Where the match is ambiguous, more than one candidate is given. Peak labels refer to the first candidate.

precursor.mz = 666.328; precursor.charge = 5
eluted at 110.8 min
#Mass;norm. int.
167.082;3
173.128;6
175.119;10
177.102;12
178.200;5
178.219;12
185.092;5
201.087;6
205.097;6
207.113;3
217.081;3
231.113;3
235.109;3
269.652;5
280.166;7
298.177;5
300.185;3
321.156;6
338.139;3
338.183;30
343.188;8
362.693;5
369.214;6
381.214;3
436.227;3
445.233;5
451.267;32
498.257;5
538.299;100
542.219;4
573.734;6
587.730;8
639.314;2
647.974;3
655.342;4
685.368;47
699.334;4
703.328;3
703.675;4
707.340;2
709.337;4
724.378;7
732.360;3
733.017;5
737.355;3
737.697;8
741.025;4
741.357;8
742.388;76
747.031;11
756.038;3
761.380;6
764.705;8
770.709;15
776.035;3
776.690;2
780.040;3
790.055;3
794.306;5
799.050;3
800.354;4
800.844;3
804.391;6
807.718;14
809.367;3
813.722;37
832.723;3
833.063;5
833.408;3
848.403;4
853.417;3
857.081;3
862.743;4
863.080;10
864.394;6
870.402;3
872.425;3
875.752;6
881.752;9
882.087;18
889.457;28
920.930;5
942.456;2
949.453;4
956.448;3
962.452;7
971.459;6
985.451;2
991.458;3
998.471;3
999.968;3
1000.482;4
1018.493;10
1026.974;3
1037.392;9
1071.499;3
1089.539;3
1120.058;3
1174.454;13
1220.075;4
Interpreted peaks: 175.119 y1 +R | 338.183 y2 +Y | 451.267 y3 +L | 538.299 y4 +S | 269.652 y4(2+) | 685.368 y5 +F | 343.188 y5(2+) | 742.388 y6 +G | 889.457 y7 +F | 445.233 y7(2+) | 1018.493 y8 +E | 1089.539 y9 +A | 217.081 b2 +TD | 542.219 b5 +TSH | 794.306 b7 +HD | 1037.392 b9 +QD | 1174.454 b10 +H | 587.730 b10(2+) | 800.354 b14(2+) | 864.394 b15(2+) +K | 920.930 b16(2+) +I | 971.459 b17(2+) +T | 647.974 b17(3+) | 709.337 b19(3+) +PS | 747.031 b20(3+) +L | 770.709 b21(3+) +A | 1220.075 b22(2+) +E | 813.722 b22(3+) | 862.743 b23(3+) +F | 881.752 b24(3+) +G | 321.156 y2-17 | 724.378 y6-18 | 362.693 y6-18(2+) | 872.425 y7-17 | 436.227 y7-18(2+) | 1000.482 y8-18 | 962.452 b17-18(2+) | 167.082 int(PS-18) | 177.102 int(FG-28) | 185.092 int(PS) | 201.087 int(AE) | 205.097 int(FG) | 207.113 int(FS-28) | 235.109 int(FS) | 280.166 int(PSL-18) | 298.177 int(PSL) | 369.214 int(PSLA) | 498.257 int(PSLAE) | 863.080 b23(3+) M+1 | 882.087 b24(3+) M+1
Leading candidate: TDTSHHDQDHPTLNKITPSLAEFGFSLYR [99%]
Elemental formula: C147H219N41O48
Calculated monoisotopic mass: 3326.5956 Da
Explained intensity: 76%
Backbone bonds with an ion: 19 of 28
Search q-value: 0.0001

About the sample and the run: Sample origin: Macaca mulatta. Recorded for this sample: material: depleted plasma; health: cortical injury of primary motor cortex; time: 14 days after injury (before second infusion). Enzymatic digestion was performed using trypsin. Recorded with HCD fragmentation (instrument: Orbitrap Fusion Lumos).